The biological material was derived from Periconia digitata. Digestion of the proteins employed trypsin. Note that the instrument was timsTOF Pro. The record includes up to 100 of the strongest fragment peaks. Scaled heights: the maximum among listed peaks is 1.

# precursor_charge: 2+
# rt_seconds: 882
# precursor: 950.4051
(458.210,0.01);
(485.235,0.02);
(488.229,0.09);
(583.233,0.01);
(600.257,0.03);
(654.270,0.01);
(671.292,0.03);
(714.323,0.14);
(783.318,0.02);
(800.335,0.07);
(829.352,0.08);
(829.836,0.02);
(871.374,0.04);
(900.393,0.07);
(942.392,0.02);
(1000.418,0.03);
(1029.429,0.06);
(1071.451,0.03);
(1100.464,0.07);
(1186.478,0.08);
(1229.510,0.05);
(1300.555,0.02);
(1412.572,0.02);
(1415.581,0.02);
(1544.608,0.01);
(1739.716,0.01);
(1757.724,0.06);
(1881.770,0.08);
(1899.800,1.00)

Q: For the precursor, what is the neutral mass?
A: In daltons, 1898.796, from (m/z − 1.00728) × 2.

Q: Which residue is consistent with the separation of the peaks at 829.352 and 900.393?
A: Between the peaks lies a gap of 71.041, matching alanine (A), for which the residue mass is 71.037.

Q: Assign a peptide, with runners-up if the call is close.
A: AAVNEDAEAEADPEPEDK
Est. probability: 99%

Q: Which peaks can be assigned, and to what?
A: 1899.800 (precursor) | 714.323 (y6) | 488.229 (y4) | 829.352 (y7) | 1186.478 (b12) | 900.393 (y8) | 800.335 (b8) | 1100.464 (y10) | 1029.429 (y9) | 1757.724 (y16) | 1229.510 (y11) | 871.374 (b9) | 671.292 (b7) | 1000.418 (b10) | 1071.451 (b11) | 600.257 (b6) | 1300.555 (y12) | 829.836 (y15^2) | 1415.581 (y13) | 485.235 (b5) | 1412.572 (b14) | 783.318 (b8-NH3) | 583.233 (b6-NH3) | 654.270 (b7-NH3) | 1544.608 (y14) | 1739.716 (y16-H2O)

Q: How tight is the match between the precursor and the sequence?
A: By calculation the m/z is 950.4082, which means an error of -3.2 ppm.